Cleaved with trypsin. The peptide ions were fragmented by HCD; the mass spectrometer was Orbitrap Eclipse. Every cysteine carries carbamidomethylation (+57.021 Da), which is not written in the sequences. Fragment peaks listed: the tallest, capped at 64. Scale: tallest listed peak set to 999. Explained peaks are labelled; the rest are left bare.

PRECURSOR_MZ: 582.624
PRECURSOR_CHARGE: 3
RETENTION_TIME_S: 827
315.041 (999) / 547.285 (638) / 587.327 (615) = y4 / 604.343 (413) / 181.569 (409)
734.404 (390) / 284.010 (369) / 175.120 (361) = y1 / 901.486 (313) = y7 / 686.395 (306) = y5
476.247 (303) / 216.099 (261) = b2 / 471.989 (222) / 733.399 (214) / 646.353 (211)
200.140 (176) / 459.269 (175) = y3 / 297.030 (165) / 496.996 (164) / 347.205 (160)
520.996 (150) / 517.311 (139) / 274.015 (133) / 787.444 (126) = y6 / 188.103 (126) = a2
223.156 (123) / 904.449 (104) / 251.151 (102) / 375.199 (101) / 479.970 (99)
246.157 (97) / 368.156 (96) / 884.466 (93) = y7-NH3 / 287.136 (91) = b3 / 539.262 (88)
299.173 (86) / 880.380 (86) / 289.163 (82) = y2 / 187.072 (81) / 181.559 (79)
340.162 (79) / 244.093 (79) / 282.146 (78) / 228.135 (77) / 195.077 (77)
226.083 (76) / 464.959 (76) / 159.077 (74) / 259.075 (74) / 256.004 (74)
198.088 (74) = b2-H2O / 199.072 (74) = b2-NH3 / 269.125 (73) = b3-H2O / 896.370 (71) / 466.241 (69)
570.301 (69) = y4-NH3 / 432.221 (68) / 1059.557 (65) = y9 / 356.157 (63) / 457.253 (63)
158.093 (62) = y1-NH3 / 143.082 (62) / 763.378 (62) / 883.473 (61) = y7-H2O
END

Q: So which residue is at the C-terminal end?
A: R = arginine.

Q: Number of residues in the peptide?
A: 16 residues in total.

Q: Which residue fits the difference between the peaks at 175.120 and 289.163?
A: That is a gap of 114.043, so it matches asparagine (N) (residue mass 114.043).

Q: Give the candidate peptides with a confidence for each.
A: {"NTANATNSANTVQK(ac)NR": 0.99}

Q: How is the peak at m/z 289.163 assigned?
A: Peak m/z 289.163 -> y2: the last 2 residues (NR), charge 1+.

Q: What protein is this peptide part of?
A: Suppressor protein STM1 (STM1, P39015), residues 247 to 262.

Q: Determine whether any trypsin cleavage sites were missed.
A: No missed cleavages.